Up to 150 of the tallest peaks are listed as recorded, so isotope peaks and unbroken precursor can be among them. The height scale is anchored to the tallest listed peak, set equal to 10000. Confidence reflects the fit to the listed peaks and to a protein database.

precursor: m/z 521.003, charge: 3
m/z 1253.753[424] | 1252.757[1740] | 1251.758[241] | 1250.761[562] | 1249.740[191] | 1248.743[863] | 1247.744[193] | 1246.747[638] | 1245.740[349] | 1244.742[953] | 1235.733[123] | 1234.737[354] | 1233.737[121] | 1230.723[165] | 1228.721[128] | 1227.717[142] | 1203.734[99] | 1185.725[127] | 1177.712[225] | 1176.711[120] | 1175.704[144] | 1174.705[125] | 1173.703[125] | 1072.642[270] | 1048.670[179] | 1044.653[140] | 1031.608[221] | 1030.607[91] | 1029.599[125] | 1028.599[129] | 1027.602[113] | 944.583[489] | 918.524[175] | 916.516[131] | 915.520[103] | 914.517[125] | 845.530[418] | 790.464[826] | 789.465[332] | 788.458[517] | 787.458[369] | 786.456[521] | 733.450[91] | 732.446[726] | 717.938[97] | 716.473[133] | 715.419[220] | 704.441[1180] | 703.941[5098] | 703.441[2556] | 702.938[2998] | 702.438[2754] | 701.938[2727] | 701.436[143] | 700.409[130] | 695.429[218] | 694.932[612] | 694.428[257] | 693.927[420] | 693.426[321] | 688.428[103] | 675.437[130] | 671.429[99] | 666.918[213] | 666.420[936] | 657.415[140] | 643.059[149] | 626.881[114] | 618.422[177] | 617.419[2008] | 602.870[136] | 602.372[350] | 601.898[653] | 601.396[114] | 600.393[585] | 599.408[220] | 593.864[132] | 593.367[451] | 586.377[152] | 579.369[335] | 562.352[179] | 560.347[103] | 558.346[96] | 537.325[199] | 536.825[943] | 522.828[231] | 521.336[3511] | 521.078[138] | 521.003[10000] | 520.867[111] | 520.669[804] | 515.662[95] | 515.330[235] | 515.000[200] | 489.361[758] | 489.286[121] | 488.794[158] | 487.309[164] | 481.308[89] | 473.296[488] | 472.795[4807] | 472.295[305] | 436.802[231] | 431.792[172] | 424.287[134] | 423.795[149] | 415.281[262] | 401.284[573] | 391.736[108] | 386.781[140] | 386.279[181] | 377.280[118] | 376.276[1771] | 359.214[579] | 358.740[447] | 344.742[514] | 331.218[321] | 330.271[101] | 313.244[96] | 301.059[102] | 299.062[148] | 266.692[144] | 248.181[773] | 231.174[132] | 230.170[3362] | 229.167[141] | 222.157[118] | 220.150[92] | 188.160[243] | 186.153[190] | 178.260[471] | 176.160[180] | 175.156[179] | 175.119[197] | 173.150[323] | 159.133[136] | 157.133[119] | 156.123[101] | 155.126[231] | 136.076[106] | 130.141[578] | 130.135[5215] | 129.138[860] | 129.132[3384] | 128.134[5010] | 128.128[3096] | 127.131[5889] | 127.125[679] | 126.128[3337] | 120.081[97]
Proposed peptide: (+229.16)-EK(+229.16)LDQLK(+229.16)
Posterior probability: 99%
Molecular formula: C62[13C]12H128N13[15N]3O19
Share of listed intensity explained: 59%
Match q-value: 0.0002
Observed mass: 1559.987 Da
Residues whose order the peaks leave open: none
Assignments:
- precursor^3, 521.003
- tag reporter, 127.131
- tag reporter, 130.135
- tag reporter, 128.134
- b4^2, 472.795
- precursor^3 13C, 521.336
- tag reporter, 129.132
- cleaved tag, 230.170
- tag reporter, 126.128
- tag reporter, 128.128
- y3, 617.419
- y1, 376.276
- b5^2, 536.825
- tag reporter, 129.138
- y2, 489.361
- y4, 732.446
- tag reporter, 127.125
- y6^2, 601.898
- y3-NH3, 600.393
- b1, 359.214
- tag reporter, 130.141
- b4, 944.583
- b4^2 13C, 473.296
- b6^2, 593.367
- b2^2, 358.740
- y5, 845.530
- a1, 331.218
- b5, 1072.642
- b3^2, 415.281
- precursor-NH3^3, 515.330
- y4-NH3, 715.419
- y3-H2O, 599.408
- precursor-H2O^3, 515.000
- b5^2 13C, 537.325
- y3 13C, 618.422
- internal K(+229.16)LD, 586.377
- a5, 1044.653
- b2, 716.473
- b6^2 13C, 593.864
- cleaved tag 13C, 231.174
- b6, 1185.725
- y1 13C, 377.280
- y3-NH3 13C, 601.396
- precursor-NH3^3 13C, 515.662
- y4 13C, 733.450

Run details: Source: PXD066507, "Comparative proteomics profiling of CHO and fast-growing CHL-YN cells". Species of origin: Cricetulus griseus. The sample: tmt channels: CHO-K1-IgG cells, CHL-YN-IgG cells, lung tissue (triplicates); fraction: 12. Digestion was done with trypsin. Instrument = Orbitrap Fusion Lumos; fragmentation = HCD.